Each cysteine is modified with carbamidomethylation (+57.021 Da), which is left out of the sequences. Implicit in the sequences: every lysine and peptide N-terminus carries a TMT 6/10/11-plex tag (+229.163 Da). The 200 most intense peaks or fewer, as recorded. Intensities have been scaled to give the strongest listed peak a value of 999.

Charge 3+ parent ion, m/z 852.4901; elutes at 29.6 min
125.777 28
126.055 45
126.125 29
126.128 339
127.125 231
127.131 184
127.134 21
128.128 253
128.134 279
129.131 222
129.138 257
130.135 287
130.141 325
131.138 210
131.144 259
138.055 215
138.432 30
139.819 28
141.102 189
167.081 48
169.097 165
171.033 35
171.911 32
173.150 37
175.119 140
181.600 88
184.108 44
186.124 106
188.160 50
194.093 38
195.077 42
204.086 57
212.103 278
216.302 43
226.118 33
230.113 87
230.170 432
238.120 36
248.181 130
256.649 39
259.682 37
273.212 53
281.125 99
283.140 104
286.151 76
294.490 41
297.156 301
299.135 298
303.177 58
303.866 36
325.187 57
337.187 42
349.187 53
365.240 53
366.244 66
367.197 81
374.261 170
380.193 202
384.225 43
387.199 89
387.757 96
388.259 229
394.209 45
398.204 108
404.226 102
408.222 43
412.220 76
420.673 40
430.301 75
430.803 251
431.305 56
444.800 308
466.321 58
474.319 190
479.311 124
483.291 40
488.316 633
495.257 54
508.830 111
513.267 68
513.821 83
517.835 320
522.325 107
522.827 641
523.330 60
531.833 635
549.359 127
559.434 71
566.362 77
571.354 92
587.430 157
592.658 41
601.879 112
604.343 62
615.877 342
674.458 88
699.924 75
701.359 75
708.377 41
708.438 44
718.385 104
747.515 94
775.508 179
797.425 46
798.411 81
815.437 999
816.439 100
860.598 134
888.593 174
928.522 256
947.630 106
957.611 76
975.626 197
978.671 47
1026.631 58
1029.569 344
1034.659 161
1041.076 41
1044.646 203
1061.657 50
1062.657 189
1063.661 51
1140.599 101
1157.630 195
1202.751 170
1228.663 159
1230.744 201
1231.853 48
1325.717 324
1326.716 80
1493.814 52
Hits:
1) KSTLSSPAPAQTLPNSITQR (near certain)
Chemical formula: C105[13C]8H193N29[15N]2O35
Monoisotopic mass: 2554.4484 Da
Intensity explained: 76%
Backbone bonds with an ion: 17 of 19
Measured neutral mass: 2554.448 Da
Order not shown by the fragments: P7-A8, S16-I17
Marked peaks: 126.125 = tag reporter | 126.128 = tag reporter | 127.125 = tag reporter | 127.131 = tag reporter | 127.134 = tag reporter | 128.128 = tag reporter | 128.134 = tag reporter | 129.131 = tag reporter | 129.138 = tag reporter | 130.135 = tag reporter | 130.141 = tag reporter | 131.138 = tag reporter | 131.144 = tag reporter | 141.102 = PA-CO internal | 169.097 = PA internal | 175.119 = y1 | 184.108 = PN-CO internal | 212.103 = PN internal | 230.113 = QT internal | 230.170 = intact tag | 281.125 = PNS-H2O internal | 286.151 = y2-NH3 | 297.156 = PAQ internal | 299.135 = PNS internal | 303.177 = y2 | 325.187 = LPN internal | 337.187 = PAPA internal | 387.199 = y3-NH3 | 388.259 = b3²⁺ | 398.204 = PAQT internal | 404.226 = y3 | 408.222 = y7²⁺ | 412.220 = LPNS internal | 444.800 = b4²⁺ | 479.311 = b5-H2O²⁺ | 488.316 = b5²⁺ | 513.267 = PNSIT internal | 522.827 = b6-H2O²⁺ | 523.330 = b6-H2O²⁺ iso1 | 531.833 = b6²⁺ | 559.434 = a1 | 571.354 = b7-H2O²⁺ | 587.430 = b1 | 604.343 = y5 | 615.877 = b8²⁺ | 674.458 = b2 | 699.924 = b10²⁺ | 701.359 = y6-NH3 | 718.385 = y6 | 747.515 = a3 | 775.508 = b3 | 797.425 = y7-H2O | 798.411 = y7-NH3 | 815.437 = y7 | 816.439 = y7 iso1 | 860.598 = a4 | 888.593 = b4 | 928.522 = y8 | 947.630 = a5 | 957.611 = b5-H2O | 975.626 = b5 | 1029.569 = y9 | 1034.659 = a6 | 1044.646 = b6-H2O | 1062.657 = b6 | 1063.661 = b6 iso1 | 1140.599 = y10-NH3 | 1157.630 = y10 | 1202.751 = a8 | 1228.663 = y11 | 1230.744 = b8 | 1325.717 = y12 | 1326.716 = y12 iso1 | 1493.814 = y14

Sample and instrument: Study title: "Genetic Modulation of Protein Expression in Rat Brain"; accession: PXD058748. The sample was obtained from Rattus norvegicus. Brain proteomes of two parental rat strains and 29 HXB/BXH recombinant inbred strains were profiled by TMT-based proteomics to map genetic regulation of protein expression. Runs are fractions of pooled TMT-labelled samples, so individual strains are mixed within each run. Recorded for this sample: material: whole brain. enzyme=trypsin. Instrument: Orbitrap Fusion (fragmentation by HCD).